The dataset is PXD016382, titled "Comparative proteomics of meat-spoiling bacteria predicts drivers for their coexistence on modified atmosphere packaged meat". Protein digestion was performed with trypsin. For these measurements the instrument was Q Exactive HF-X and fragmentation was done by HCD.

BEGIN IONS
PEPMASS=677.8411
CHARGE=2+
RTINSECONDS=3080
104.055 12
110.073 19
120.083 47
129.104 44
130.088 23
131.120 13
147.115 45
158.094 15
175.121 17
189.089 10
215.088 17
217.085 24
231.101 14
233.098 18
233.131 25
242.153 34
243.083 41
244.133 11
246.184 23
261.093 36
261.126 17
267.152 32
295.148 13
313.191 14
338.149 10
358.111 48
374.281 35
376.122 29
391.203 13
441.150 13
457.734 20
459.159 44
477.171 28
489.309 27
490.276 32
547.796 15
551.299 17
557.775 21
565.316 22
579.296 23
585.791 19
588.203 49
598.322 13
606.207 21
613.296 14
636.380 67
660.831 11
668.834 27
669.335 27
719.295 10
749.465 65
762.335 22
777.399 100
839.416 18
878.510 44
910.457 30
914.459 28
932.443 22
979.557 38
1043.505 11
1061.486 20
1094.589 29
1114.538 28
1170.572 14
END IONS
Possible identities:
1. (+27.99)-MTDTEIFDKVK (0.90)
Mods: formylation on the N-terminus | Elemental formula: C59H95N13O21S | Theoretical neutral mass: 1353.6486 Da | Intensity explained: 57% | Bonds covered: 10 of 10
Fragment assignments: [(104.055, "immonium M"), (120.083, "immonium F"), (129.104, "y1-H2O"), (130.088, "y1-NH3"), (147.115, "y1"), (189.089, "internal TD-CO"), (217.085, "internal TD"), (231.101, "internal TE"), (233.098, "a2"), (243.083, "b2-H2O"), (244.133, "internal DK"), (246.184, "y2"), (261.093, "b2"), (358.111, "b3-H2O"), (374.281, "y3"), (376.122, "b3"), (391.203, "internal FDK"), (459.159, "b4-H2O"), (477.171, "b4"), (489.309, "y4"), (547.796, "y9(2+)"), (588.203, "b5-H2O"), (598.322, "y10(2+)"), (636.380, "y5"), (668.834, "precursor-H2O(2+)"), (669.335, "precursor-H2O(2+) 13C"), (719.295, "b6"), (749.465, "y6"), (878.510, "y7"), (979.557, "y8"), (1094.589, "y9")]